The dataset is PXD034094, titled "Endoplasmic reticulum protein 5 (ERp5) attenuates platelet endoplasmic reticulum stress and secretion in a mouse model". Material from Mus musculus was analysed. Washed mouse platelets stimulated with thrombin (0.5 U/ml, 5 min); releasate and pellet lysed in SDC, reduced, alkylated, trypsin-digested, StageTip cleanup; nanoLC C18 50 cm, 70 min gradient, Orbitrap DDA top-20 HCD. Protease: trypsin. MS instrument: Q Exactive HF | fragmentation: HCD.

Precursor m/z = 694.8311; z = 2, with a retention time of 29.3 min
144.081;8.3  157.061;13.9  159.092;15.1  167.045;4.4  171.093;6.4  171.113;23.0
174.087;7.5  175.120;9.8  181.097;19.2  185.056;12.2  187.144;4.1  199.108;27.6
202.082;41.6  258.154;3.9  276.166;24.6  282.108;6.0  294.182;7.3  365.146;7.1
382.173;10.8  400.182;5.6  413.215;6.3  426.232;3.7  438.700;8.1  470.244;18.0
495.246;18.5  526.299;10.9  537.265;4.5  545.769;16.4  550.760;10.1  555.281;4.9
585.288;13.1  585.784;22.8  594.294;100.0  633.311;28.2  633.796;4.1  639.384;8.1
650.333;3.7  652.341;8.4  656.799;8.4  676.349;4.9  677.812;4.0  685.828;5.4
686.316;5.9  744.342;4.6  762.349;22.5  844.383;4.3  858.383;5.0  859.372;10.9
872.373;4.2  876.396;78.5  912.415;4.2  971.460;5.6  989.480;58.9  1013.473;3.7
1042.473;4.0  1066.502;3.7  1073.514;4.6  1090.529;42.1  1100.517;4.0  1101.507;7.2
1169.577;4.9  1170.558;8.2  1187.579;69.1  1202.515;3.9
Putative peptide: SNPTLNEYH(cam)TR [high]
Molecular formula: C58H89N19O21; Calculated mass: 1387.6480 Da; Protein match: Apolipoprotein A-I (Apoa1, Q00623); Location: 206-216; Organism: Mus musculus; Neutral mass: 1387.648 Da
Annotated peaks: 171.11 [internal PT-CO]; 174.09 [a2]; 175.12 [y1]; 181.10 [internal PT-H2O]; 185.06 [b2-NH3]; 199.11 [internal PT]; 202.08 [b2]; 258.15 [y2-H2O]; 276.17 [y2]; 282.11 [b3-NH3]; 382.17 [b4-H2O]; 400.18 [b4]; 426.23 [internal NPTL]; 438.70 [y6++]; 470.24 [y3]; 495.25 [y7++]; 545.77 [y8++]; 555.28 [internal PTLNE]; 585.29 [y9-H2O++]; 585.78 [y9-NH3++]; 594.29 [y9++]; 633.31 [y4]; 685.83 [precursor-H2O++]; 686.32 [precursor-NH3++]; 744.34 [y5-H2O]; 762.35 [y5]; 858.38 [y6-H2O]; 859.37 [y6-NH3]; 876.40 [y6]; 989.48 [y7]; 1090.53 [y8]; 1169.58 [y9-H2O]; 1170.56 [y9-NH3]; 1187.58 [y9]